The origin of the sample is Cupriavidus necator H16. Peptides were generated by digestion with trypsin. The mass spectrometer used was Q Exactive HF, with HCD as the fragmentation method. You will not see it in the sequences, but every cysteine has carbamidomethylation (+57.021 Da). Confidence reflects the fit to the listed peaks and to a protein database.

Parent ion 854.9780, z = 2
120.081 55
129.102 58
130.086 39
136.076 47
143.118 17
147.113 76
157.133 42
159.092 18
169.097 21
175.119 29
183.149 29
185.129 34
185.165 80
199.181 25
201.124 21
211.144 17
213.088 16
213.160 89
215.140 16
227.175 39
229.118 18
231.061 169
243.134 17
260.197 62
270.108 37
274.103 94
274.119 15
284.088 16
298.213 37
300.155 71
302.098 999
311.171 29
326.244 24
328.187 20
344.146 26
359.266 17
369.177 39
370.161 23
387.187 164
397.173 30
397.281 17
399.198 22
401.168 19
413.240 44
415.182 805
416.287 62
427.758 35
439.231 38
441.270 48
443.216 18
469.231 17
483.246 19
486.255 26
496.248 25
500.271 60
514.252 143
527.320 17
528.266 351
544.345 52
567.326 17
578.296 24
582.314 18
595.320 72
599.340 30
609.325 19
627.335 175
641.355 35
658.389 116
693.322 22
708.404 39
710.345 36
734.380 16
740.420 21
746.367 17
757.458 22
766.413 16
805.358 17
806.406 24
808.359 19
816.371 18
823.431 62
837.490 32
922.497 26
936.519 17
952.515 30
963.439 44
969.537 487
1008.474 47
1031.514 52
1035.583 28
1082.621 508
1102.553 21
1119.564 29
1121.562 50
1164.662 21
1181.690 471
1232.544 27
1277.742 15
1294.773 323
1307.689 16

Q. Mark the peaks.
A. 129.102 y1-18, 130.086 y1-17, 147.113 y1, 157.133 int AI-28, 185.129 int AI, 185.165 int IV-28, 199.181 int II-28, 201.124 int LD-28, 213.088 int DP, 213.160 int IV, 227.175 int II, 229.118 int LD, 231.061 b2, 260.197 y2, 274.103 a3, 284.088 b3-18, 298.213 int AII, 300.155 int DAI, 302.098 b3, 311.171 int PVN, 326.244 int IIV, 328.187 int VLD, 359.266 y3, 387.187 a4, 397.173 b4-18, 397.281 int AIIV, 399.198 int VNQG, 413.240 int DAII, 415.182 b4, 416.287 y4, 427.758 y8(2+), 439.231 int PVNQ, 441.270 int IVLD, 496.248 int PVNQG, 500.271 a5, 527.320 y5-17, 528.266 b5, 544.345 y5, 595.320 int PVNQGV, 599.340 a6, 609.325 b6-18, 627.335 b6, 658.389 y6, 740.420 b7, 757.458 y7, 837.490 y8-17, 969.537 y9, 1082.621 y10, 1164.662 y11-17, 1181.690 y11, 1277.742 y12-17, 1294.773 y12

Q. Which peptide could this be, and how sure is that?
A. DDAIIVLDPVNQGVIK
ID confidence: 99%

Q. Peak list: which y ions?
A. y1, y2, y3, y4, y5, y6, y7, y8, y9, y10, y11 and y12.

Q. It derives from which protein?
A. Aspartate-semialdehyde dehydrogenase (asd, Q0K8H1), residues 104 to 119.

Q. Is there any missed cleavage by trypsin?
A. None.